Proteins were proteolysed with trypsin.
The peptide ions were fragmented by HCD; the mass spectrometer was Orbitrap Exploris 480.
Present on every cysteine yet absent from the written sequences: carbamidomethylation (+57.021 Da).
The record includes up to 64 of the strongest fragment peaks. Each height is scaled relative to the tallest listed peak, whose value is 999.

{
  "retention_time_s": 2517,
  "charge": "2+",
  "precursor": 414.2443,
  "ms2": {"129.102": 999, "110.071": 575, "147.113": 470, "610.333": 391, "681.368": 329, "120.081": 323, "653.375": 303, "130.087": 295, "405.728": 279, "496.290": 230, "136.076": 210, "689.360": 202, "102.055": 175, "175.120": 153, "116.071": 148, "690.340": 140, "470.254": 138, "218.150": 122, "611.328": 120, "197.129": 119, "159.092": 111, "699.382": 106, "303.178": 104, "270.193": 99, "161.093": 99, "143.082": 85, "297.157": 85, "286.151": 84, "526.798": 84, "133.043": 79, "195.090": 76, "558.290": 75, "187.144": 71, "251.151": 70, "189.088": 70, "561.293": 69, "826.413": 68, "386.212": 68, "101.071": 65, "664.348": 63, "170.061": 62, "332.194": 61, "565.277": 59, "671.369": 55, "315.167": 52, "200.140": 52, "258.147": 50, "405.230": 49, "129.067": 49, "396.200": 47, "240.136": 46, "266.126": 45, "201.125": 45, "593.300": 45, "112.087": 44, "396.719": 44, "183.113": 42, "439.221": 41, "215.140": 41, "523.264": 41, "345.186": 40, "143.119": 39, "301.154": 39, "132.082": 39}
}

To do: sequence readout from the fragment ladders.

For the precursor at m/z 414.2443 in charge state 2+, the neutral mass is 826.474 Da.

y series, read from the C-terminus, beginning at water plus a proton (19.018):
y1 147.113: +128.095 = K
y2 218.150: +71.037 = A
y3 332.194: +114.044 = N
y5 558.290: +226.096 = a gap that may be E + P (this step gives no order)
y6 671.369: +113.079 = L/I
MH+ minus the last y ion: 156.11 = R

Stepping through the b ions from the N-terminus, beginning from a proton (1.007):
b2 270.193: +269.186 = a gap that may be L/I + R (this step gives no order)
b4 496.290: +226.097 = a gap that may be E + P (this step gives no order)
b5 610.333: +114.043 = N
b6 681.368: +71.035 = A
From the last b ion to the whole peptide (MH+ - H2O): 128.10 = K

What the steps support is RL(226.097 Da)NAK; they leave the rest open. Any L could be I.

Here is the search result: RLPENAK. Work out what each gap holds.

Gap 226.097 -> PE (226.095)
Calculated mass 826.466 Da; observed 826.474 Da.

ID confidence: 99%
Annotation:
* 147.113 = y1
* 218.150 = y2
* 332.194 = y3
* 558.290 = y5
* 671.369 = y6
* 270.193 = b2
* 496.290 = b4
* 610.333 = b5
* 681.368 = b6
* 129.102 = y1-H2O
* 130.087 = y1-NH3
* 200.140 = y2-H2O
* 201.125 = y2-NH3
* 315.167 = y3-NH3
* 240.136 = b4-NH3++
* 593.300 = b5-NH3
* 297.157 = b5-NH3++
* 664.348 = b6-NH3
* 653.375 = a6
* 405.728 = prec-NH3++
* 102.055 = imm E
* 112.087 = imm R-NH3